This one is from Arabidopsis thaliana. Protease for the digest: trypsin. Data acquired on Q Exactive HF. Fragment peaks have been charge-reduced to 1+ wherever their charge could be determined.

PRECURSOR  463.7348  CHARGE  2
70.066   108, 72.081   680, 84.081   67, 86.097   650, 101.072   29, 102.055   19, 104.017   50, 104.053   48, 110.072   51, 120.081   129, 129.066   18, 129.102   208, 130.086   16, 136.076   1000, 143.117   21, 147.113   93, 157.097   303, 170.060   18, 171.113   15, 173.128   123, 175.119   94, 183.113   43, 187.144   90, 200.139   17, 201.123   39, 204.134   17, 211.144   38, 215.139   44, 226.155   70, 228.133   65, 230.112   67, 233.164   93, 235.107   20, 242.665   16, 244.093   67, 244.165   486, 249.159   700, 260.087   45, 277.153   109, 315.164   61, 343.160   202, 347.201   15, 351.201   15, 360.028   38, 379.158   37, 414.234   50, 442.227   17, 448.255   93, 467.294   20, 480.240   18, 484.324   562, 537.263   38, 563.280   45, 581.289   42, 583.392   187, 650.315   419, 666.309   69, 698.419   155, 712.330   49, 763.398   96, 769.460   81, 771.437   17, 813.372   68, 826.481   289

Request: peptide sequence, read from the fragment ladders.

In neutral form, the 2+ precursor at m/z 463.7348 has a mass of 925.455 Da.

The y ions, taken from the C-terminus, build up from water plus a proton (19.018):
y1 147.113: +128.095 = K
y2 244.165: +97.052 = P
y4 448.255: +204.090 = a gap, perhaps F + G
y5 563.280: +115.025 = D
y6 650.315: +87.035 = S
y7 763.398: +113.083 = L/I
From: last y ion; to: whole peptide (MH+); difference: 163.06 = Y

These steps get as far as YLSD[204.090 Da]PK, leaving the gaps open. Mass does not tell L from I, so L stands for either.

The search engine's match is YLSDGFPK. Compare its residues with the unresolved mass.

204.090 = GF (calculated 204.090)
Its calculated mass is 925.455 Da, and the precursor gives 925.455.

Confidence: 0.99
Ion assignments:
147.11  y1 +K
244.17  y2 +P
448.26  y4 +GF
563.28  y5 +D
650.32  y6 +S
763.40  y7 +L
277.15  b2 +YL
129.10  y1-H2O
130.09  y1-NH3
226.16  y2-H2O
249.16  a2
173.13  int(LS-CO)
183.11  int(LS-H2O)
201.12  int(LS)
260.09  int(SDG)
70.07  imm(P)
84.08  imm(K-NH3)
86.10  imm(L/I)
120.08  imm(F)
136.08  imm(Y)